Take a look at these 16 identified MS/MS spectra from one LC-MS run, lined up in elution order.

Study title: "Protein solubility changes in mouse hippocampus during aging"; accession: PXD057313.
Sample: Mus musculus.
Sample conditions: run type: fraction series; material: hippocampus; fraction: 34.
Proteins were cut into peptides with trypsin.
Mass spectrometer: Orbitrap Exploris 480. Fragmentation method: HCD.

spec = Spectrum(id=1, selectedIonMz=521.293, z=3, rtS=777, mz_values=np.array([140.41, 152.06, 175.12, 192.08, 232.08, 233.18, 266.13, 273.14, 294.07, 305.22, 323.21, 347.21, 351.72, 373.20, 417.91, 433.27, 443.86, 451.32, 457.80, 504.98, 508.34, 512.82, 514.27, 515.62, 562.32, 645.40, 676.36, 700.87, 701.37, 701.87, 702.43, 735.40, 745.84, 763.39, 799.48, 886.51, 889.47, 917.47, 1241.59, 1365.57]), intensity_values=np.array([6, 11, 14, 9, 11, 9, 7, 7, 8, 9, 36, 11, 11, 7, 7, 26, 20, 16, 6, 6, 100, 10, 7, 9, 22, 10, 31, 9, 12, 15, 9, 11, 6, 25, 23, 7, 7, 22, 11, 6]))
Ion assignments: 305.22 tag ion, 323.21 y3 2+, 351.72 y4 2+, 433.27 b1, 451.32 y1, 508.34 y2, 515.62 prec-NH3 3+, 562.32 b2, 645.40 y3, 676.36 b3, 702.43 y4, 735.40 a4, 763.39 b4, 799.48 y5, 886.51 y6, 889.47 a6, 917.47 b6
Peptide: (+304.21)-QENSPGHGK(+304.21) (0.99)
Monoisotopic mass: 1560.8505 Da; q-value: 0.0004

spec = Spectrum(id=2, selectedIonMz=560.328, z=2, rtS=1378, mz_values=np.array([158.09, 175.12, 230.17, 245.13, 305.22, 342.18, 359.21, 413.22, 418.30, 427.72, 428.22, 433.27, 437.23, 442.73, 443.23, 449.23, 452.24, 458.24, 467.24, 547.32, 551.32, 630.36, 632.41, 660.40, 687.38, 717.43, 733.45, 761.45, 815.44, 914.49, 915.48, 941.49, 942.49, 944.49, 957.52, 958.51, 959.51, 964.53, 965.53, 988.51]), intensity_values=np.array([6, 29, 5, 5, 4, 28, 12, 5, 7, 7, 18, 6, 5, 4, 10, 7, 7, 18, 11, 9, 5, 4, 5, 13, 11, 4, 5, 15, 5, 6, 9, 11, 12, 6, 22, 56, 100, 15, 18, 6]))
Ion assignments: 158.09 y1-NH3, 175.12 y1, 245.13 y2-NH3, 305.22 tag ion, 342.18 y3-NH3, 359.21 y3, 433.27 b1, 443.23 y4-NH3, 547.32 b3, 551.32 prec-H2O 2+, 630.36 y6, 632.41 a4, 660.40 b4, 687.38 y7, 733.45 a5, 761.45 b5
Peptide: (+304.21)-QGGLTPSR (0.99)
Monoisotopic mass: 1118.6369 Da; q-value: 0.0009

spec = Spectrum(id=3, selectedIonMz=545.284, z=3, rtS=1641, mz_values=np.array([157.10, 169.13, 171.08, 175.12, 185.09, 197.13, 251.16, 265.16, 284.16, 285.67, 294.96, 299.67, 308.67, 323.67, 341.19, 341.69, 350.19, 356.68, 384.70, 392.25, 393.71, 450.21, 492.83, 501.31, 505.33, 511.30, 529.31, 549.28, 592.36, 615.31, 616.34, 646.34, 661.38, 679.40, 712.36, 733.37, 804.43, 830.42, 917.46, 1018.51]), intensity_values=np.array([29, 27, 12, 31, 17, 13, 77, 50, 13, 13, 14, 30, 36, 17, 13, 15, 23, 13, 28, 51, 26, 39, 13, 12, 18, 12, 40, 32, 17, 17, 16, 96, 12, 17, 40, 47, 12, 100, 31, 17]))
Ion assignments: 157.10 int. SP-CO, 169.13 int. PV-CO, 175.12 y1, 185.09 int. SP, 197.13 int. PV, 265.16 b2 2+, 284.16 int. SPV, 299.67 b3-H2O 2+, 308.67 b3 2+, 323.67 y6 2+, 350.19 b4-H2O 2+, 392.25 b1, 393.71 b5-H2O 2+, 450.21 y4, 501.31 a2, 511.30 b2-H2O, 529.31 b2, 549.28 y5, 616.34 b3, 646.34 y6, 733.37 y7, 804.43 b5, 830.42 y8, 917.46 y9, 1018.51 y10
Peptide: (+304.21)-SHSTSPSPVSMGR (0.99)
Monoisotopic mass: 1632.8214 Da; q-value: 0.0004
Likely also present: (+304.21)-TVSSASSPAMTHR [z=3] - 505.33 b2, 592.36 b3, 615.31 y5, 679.40 b4, 712.36 y6

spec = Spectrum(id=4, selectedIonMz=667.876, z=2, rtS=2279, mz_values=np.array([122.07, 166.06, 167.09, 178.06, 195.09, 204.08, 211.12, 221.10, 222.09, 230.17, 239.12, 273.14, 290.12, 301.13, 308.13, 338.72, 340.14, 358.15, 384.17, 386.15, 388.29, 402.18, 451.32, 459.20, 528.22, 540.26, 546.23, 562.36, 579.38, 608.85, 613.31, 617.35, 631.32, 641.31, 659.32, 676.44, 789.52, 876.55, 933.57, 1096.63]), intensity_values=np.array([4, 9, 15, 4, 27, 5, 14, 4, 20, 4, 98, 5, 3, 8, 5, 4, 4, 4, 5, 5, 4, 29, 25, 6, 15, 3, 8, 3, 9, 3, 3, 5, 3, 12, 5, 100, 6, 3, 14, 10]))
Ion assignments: 451.32 y1, 528.22 b4-H2O, 546.23 b4, 562.36 y2-NH3, 579.38 y2, 631.32 a5, 641.31 b5-H2O, 659.32 b5, 676.44 y3, 789.52 y4
Peptide: (+42.01)-MTDRLPQK(+304.21) (0.95)
Monoisotopic mass: 1333.7349 Da; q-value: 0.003

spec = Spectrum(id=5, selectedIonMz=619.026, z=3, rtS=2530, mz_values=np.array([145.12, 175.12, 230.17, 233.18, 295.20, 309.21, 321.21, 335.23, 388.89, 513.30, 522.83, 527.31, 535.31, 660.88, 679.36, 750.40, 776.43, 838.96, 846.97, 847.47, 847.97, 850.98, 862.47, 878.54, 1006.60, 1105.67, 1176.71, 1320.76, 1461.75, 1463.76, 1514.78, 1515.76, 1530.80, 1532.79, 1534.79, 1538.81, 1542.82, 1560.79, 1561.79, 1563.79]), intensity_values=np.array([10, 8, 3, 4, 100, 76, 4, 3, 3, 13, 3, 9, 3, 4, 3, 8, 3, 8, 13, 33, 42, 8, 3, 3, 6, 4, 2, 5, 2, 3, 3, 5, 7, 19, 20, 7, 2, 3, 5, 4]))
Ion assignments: 175.12 y1, 535.31 b2, 660.88 y10 2+, 679.36 b4, 750.40 b5, 878.54 y5, 1006.60 y6, 1105.67 y7, 1176.71 y8, 1320.76 y10
Peptide: (+304.21)-TEGSAVQAEAK(+304.21)R (0.90)
Monoisotopic mass: 1854.0456 Da; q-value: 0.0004

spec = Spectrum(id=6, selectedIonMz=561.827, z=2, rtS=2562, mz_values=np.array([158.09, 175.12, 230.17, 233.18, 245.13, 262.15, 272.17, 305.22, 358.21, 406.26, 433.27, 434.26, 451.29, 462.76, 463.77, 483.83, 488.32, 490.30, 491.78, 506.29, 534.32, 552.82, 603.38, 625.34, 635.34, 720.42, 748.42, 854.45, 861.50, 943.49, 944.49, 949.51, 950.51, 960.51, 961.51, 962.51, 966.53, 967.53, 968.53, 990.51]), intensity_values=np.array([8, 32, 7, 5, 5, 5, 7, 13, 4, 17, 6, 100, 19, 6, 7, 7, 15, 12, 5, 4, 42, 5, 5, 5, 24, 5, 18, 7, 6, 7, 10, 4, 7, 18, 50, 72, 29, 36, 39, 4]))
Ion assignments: 158.09 y1-NH3, 175.12 y1, 245.13 y2-NH3, 262.15 y2, 305.22 tag ion, 358.21 y3-NH3, 488.32 y4, 506.29 b2, 552.82 prec-H2O 2+, 635.34 b3, 720.42 a4, 748.42 b4, 861.50 b5
Peptide: (+304.21)-NSELLSR (0.98)
Monoisotopic mass: 1121.6365 Da; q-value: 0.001

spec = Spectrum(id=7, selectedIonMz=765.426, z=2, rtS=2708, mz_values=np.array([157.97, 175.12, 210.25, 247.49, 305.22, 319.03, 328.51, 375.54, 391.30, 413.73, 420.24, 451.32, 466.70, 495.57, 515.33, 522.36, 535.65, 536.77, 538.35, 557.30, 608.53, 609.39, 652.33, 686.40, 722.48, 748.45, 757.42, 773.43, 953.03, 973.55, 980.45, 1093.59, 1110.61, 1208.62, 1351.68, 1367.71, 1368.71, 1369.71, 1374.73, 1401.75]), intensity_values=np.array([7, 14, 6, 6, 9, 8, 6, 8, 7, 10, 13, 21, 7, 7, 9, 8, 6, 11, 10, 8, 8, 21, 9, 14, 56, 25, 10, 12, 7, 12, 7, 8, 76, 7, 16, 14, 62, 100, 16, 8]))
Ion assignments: 175.12 y1, 305.22 tag ion, 420.24 b1, 515.33 y5, 536.77 b8 2+, 557.30 b2, 686.40 y7, 757.42 b4, 773.43 y8, 973.55 y10, 1110.61 y11
Peptide: (+304.21)-DHTVSGNGLGIR (0.99)
Monoisotopic mass: 1528.8282 Da; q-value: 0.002

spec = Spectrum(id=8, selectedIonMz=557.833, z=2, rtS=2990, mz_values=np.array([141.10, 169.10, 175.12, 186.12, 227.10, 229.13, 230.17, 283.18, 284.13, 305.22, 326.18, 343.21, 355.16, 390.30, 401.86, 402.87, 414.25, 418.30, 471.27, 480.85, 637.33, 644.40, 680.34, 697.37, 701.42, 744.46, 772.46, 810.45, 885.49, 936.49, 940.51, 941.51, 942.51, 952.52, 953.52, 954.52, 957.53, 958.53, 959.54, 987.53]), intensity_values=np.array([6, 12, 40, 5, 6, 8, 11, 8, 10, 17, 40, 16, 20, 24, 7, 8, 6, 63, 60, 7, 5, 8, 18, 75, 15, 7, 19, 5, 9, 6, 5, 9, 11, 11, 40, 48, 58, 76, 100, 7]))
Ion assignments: 141.10 int. AP-CO, 169.10 int. AP, 175.12 y1, 227.10 int. PE, 229.13 y2-NH3, 284.13 int. PEG, 305.22 tag ion, 326.18 y3-NH3, 343.21 y3, 355.16 int. PEGA, 390.30 a1, 414.25 y4, 418.30 b1, 471.27 y5, 644.40 b3, 680.34 y7-NH3, 697.37 y7, 701.42 b4, 744.46 a5, 772.46 b5
Peptide: (+304.21)-LPEGAPAR (0.99)
Monoisotopic mass: 1113.6467 Da; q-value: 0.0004

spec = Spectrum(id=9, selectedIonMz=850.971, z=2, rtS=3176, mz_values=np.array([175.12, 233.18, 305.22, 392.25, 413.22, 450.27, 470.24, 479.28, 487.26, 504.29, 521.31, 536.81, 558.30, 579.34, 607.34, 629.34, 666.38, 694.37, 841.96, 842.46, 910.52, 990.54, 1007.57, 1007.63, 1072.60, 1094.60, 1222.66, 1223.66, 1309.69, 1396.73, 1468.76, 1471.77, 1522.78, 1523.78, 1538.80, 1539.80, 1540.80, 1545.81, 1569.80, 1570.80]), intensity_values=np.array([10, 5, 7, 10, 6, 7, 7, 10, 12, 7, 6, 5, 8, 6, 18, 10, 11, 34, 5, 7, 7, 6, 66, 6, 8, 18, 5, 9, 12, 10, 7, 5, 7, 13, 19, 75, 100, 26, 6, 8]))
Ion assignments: 175.12 y1, 305.22 tag ion, 392.25 b1, 413.22 y4-NH3, 450.27 int. PPLAA, 470.24 y5-NH3, 479.28 b2, 487.26 y5, 504.29 y11 2+, 521.31 int. PPLAAA, 558.30 y6, 579.34 a3, 607.34 b3, 629.34 y7, 666.38 a4, 694.37 b4, 841.96 prec-H2O 2+, 842.46 prec-NH3 2+, 910.52 y10, 990.54 y11-NH3, 1007.57 y11, 1072.60 b8, 1094.60 y12, 1222.66 y13, 1309.69 y14
Peptide: (+304.21)-SSQSPPLAAAGPSAR (0.99)
Monoisotopic mass: 1699.9178 Da; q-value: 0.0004

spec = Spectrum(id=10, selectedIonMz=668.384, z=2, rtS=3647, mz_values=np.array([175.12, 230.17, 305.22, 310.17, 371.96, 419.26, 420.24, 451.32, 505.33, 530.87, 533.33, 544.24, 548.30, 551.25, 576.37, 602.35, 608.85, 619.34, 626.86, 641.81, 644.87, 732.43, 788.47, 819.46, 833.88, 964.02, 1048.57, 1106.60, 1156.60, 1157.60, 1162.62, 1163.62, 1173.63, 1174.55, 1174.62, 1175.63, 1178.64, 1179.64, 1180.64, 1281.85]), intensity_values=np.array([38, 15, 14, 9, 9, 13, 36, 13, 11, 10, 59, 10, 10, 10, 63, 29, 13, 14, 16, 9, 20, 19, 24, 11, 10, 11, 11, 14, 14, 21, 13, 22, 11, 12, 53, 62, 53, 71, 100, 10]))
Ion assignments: 175.12 y1, 305.22 tag ion, 419.26 b1, 548.30 b2, 619.34 b3, 732.43 b4, 788.47 y7, 819.46 b5, 1048.57 b7
Peptide: (+304.21)-NEALSTQLR (0.90)
Monoisotopic mass: 1334.7479 Da; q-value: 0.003

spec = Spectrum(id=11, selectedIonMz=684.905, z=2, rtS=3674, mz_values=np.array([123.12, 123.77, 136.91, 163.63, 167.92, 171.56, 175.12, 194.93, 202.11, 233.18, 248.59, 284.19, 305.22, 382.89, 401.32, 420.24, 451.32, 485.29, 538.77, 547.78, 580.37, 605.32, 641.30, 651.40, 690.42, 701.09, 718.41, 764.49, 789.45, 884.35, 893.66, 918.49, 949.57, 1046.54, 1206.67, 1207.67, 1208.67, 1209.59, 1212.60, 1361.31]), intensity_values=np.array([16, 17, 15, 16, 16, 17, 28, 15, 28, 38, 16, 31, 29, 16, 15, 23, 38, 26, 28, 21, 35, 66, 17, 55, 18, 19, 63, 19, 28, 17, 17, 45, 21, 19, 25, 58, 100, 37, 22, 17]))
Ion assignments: 305.22 tag ion, 420.24 b1, 451.32 y1, 580.37 y2, 605.32 b3, 651.40 y3, 690.42 a4, 718.41 b4, 764.49 y4, 789.45 b5, 918.49 b6, 949.57 y6
Peptide: (+304.21)-DNALAEK(+304.21) (0.98)
Monoisotopic mass: 1367.7906 Da; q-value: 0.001

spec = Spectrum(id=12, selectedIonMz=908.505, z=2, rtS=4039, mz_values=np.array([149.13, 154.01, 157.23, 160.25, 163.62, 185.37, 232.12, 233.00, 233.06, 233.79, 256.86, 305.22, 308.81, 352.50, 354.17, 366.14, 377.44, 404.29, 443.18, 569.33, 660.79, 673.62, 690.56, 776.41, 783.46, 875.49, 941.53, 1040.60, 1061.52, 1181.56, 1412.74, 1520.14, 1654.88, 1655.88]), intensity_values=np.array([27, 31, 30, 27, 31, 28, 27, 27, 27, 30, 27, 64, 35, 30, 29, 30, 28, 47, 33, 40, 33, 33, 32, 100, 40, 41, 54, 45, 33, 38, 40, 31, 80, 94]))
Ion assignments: 305.22 tag ion, 404.29 b1, 776.41 b5, 783.46 y5, 875.49 b6, 941.53 y7, 1040.60 y8, 1412.74 y12
Peptide: (+304.21)-VAGEDVGTSSSAK(+304.21) (0.90)
Monoisotopic mass: 1814.9871 Da; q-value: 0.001

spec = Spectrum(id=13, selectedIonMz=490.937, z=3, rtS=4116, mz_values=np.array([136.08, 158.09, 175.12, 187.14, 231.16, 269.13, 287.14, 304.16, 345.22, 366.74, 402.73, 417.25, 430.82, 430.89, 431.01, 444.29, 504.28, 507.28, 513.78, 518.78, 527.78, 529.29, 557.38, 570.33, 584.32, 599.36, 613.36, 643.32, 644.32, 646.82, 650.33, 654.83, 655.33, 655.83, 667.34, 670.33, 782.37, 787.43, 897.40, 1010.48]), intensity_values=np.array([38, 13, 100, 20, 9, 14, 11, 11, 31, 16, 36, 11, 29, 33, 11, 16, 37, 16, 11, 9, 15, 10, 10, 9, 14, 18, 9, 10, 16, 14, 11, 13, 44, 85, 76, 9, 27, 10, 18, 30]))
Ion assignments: 136.08 imm Y, 158.09 y1-NH3, 175.12 y1, 231.16 b1 2+, 287.14 y2-NH3, 304.16 y2, 345.22 b3 2+, 402.73 b4 2+, 417.25 y3, 504.28 y4, 518.78 b6-H2O 2+, 527.78 b6 2+, 557.38 b2-NH3, 584.32 b7 2+, 667.34 y5, 782.37 y6, 787.43 b4-NH3, 897.40 y7, 1010.48 y8
Peptide: (+304.21)-RLDDYSLER (0.99)
Monoisotopic mass: 1469.7799 Da; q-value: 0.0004

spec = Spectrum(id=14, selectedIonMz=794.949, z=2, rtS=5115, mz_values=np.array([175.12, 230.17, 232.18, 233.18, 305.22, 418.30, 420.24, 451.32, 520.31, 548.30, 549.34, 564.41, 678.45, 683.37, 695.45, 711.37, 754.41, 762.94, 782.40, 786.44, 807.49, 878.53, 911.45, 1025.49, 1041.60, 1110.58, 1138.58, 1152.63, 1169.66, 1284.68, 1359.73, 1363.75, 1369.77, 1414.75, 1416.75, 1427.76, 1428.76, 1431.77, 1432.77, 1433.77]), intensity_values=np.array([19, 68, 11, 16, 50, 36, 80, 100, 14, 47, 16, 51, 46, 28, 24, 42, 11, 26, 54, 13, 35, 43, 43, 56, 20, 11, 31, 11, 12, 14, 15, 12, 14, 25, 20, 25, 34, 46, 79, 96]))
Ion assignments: 305.22 tag ion, 420.24 b1, 451.32 y1, 520.31 a2, 548.30 b2, 564.41 y2, 678.45 y3, 683.37 a3, 711.37 b3, 754.41 a4, 782.40 b4, 786.44 prec-NH3 2+, 807.49 y4, 878.53 y5, 911.45 b5, 1025.49 b6, 1041.60 y6, 1110.58 a7, 1138.58 b7, 1152.63 y7-NH3, 1169.66 y7
Peptide: (+304.21)-DQYAENLK(+304.21) (0.99)
Monoisotopic mass: 1587.8754 Da; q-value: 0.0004

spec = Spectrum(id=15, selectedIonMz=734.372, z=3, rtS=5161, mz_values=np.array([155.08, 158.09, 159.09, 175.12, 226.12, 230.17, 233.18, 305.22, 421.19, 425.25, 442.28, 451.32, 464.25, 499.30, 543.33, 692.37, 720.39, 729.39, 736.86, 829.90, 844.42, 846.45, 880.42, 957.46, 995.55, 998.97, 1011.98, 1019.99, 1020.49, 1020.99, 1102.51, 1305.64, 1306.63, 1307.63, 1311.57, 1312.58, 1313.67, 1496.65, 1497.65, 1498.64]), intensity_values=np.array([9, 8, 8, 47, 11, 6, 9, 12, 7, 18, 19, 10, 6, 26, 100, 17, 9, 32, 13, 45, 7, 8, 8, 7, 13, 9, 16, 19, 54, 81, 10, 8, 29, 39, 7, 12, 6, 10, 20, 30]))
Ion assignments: 155.08 int. GP, 158.09 y1-NH3, 159.09 imm W, 175.12 y1, 305.22 tag ion, 425.25 y4-NH3, 442.28 y4, 543.33 y5, 692.37 b4, 729.39 y7, 736.86 b11 2+, 829.90 b13 2+, 844.42 y8, 846.45 b6, 880.42 b14 2+, 957.46 b16 2+, 1102.51 y10
Peptide: (+304.21)-WSGGPGPREEDADTPGLR (0.99)
Monoisotopic mass: 2200.0833 Da; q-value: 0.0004

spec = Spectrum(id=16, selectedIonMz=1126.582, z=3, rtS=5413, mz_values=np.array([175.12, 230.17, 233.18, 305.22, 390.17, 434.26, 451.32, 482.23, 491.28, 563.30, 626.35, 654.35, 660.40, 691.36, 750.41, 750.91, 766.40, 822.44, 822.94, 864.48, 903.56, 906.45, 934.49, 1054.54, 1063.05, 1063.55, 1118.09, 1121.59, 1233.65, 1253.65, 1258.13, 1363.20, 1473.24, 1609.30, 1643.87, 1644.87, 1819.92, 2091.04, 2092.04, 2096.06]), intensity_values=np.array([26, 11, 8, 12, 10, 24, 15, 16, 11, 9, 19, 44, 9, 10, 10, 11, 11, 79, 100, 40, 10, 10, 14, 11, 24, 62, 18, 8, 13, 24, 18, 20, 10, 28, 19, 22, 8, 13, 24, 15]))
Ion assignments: 175.12 y1, 305.22 tag ion, 390.17 int. PYE, 434.26 b1, 482.23 int. PPATD, 491.28 b2, 626.35 a3, 654.35 b3, 750.41 y16 2+, 750.91 y16 2+ iso1, 766.40 y8-NH3, 822.44 y18 2+, 822.94 y18 2+ iso1, 864.48 b5, 934.49 y10-NH3, 1054.54 y23-NH3 2+, 1063.05 y23 2+, 1253.65 b8, 1643.87 y18, 1644.87 y18 iso1
Peptide: (+304.21)-EGYPLPYEPPATDGSPGPTPVPAPGPGSGRR (0.90)
Monoisotopic mass: 3376.7013 Da; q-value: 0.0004